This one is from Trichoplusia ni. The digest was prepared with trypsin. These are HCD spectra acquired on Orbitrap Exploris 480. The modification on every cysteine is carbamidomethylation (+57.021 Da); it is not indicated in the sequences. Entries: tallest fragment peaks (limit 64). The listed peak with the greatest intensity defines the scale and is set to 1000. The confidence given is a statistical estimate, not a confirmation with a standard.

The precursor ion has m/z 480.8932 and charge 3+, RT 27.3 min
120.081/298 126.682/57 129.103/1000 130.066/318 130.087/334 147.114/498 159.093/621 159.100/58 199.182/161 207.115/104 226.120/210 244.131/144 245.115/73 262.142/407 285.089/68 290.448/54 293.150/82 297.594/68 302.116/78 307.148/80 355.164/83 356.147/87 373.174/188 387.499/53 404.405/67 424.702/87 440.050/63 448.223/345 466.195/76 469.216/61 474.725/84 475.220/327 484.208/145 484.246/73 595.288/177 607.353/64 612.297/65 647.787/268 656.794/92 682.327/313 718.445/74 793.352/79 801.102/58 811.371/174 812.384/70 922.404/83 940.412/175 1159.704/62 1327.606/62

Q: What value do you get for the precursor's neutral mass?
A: Evaluating 3 × (m/z − 1.00728) gives 1439.658 Da.

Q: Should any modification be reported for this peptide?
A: None.

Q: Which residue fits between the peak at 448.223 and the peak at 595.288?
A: Difference 147.065, in line with phenylalanine (F) (residue mass 147.068).

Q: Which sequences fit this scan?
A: KEDKEESFWDK
Match confidence: almost certain, 99%
Not ruled out: none found

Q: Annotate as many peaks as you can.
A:
F immonium 120.081
y1-H2O 129.103
y1-NH3 130.087
y1 147.114
W immonium 159.093
y2-H2O 244.131
y2-NH3 245.115
y2 262.142
int. WD 302.116
b5-NH3++ 307.148
b3-H2O 355.164
b3-NH3 356.147
b3 373.174
y3 448.223
prec-NH3+++ 475.220
b4-NH3 484.246
y4 595.288
b5-H2O 612.297
b10++ 647.787
y10++ 656.794
y5 682.327
y6-H2O 793.352
y6 811.371
y7-H2O 922.404
y7 940.412